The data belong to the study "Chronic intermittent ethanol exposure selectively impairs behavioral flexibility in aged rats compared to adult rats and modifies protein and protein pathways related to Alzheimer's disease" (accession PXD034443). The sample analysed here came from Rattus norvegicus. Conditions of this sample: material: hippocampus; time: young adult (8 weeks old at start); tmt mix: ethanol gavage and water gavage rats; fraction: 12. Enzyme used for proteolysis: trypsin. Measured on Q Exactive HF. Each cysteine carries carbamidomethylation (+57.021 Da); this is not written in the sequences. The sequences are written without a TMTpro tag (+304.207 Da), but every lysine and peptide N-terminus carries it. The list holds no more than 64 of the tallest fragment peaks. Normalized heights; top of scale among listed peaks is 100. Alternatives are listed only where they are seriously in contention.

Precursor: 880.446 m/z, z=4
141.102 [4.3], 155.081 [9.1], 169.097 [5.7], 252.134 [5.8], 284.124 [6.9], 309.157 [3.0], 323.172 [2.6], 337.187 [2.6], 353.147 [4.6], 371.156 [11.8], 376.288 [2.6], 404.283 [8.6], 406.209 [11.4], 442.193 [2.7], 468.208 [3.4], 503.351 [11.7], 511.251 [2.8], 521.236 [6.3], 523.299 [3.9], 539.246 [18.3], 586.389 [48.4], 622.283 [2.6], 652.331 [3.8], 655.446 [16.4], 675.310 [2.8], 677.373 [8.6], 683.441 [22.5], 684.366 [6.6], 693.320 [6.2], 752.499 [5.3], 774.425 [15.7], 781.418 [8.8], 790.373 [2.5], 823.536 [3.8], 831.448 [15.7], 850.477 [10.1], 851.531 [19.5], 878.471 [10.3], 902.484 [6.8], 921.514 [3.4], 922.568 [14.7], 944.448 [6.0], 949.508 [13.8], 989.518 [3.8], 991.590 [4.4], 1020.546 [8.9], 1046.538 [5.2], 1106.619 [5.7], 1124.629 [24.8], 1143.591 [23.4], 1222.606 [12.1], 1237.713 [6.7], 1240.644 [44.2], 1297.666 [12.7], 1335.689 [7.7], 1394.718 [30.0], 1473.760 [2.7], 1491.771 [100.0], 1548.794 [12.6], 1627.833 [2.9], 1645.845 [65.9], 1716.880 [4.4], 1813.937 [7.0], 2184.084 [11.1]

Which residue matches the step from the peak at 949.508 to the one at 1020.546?
Spacing 71.038 -> alanine (A), residue mass 71.037.

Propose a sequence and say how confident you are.
VVT(ph)PPAASDIPADSPAPGPPGPPGSAGPPGPPGPR [near certain, 99%]

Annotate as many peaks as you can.
141.10 int. PA-CO, 155.08 int. PG, 169.10 int. PA, 252.13 int. PGP, 284.12 int. PAD, 309.16 int. GPPG, 323.17 int. PAPG, 337.19 int. PPAA, 371.16 int. PADS, 376.29 a1, 404.28 b1, 406.21 int. PGPPG, 442.19 int. PAASD, 468.21 int. PADSP, 503.35 b2, 523.30 y5, 539.25 int. PPAASD, 586.39 b3-H3PO4, 677.37 y7, 683.44 b4-H3PO4, 684.37 b3, 774.43 y8, 781.42 b4, 831.45 y9, 850.48 a5, 851.53 b6-H3PO4, 878.47 b5, 902.48 y10, 921.51 a6, 922.57 b7-H3PO4, 949.51 b6, 989.52 y11, 1020.55 b7, 1046.54 y12, 1124.63 b9-H3PO4, 1143.59 y13, 1222.61 b9, 1237.71 b10-H3PO4, 1240.64 y14, 1297.67 y15, 1335.69 b10, 1394.72 y16, 1473.76 y17-H2O, 1491.77 y17, 1548.79 y18, 1627.83 y19-H2O, 1645.85 y19, 1716.88 y20, 1813.94 y21, 2184.08 y25

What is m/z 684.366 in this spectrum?
mz=684.366; ion=b3; description=the first 3 residues (VVT), charge 1+

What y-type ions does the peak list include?
y5, y7, y8, y9, y10, y11, y12, y13, y14, y15, y16, y17, y18, y19, y20, y21 and y25.

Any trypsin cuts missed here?
No, none.